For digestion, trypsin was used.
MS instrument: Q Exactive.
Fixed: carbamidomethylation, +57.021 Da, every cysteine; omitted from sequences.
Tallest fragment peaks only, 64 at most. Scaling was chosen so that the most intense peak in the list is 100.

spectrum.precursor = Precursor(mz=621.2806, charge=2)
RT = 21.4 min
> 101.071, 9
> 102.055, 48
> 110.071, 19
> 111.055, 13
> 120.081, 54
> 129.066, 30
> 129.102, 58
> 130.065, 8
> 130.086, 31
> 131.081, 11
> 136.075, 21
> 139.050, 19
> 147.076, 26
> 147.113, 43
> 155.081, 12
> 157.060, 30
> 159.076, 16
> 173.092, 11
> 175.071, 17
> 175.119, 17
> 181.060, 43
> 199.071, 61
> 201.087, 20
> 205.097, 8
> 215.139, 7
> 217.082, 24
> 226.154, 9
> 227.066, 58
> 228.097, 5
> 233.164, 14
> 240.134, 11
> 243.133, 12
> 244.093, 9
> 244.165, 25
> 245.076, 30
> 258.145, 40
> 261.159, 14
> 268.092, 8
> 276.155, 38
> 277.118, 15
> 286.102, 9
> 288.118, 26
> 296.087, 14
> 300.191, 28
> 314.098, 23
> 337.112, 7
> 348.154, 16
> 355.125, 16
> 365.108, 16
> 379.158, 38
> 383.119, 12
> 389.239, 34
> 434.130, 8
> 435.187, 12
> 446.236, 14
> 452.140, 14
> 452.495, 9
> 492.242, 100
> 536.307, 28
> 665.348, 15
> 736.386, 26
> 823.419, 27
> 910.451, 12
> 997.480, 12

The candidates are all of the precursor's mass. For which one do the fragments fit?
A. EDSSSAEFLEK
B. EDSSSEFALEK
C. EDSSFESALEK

Best fit: A

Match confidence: almost certain
Annotation: 102.055 -> a1; 120.081 -> F immonium; 129.102 -> y1-H2O; 130.086 -> y1-NH3; 147.113 -> y1; 217.082 -> a2; 227.066 -> b2-H2O; 245.076 -> b2; 258.145 -> y2-H2O; 276.155 -> y2; 288.118 -> internal SAE; 314.098 -> b3-H2O; 348.154 -> internal AEF; 389.239 -> y3; 435.187 -> internal SAEF; 536.307 -> y4; 665.348 -> y5; 736.386 -> y6; 823.419 -> y7; 910.451 -> y8; 997.480 -> y9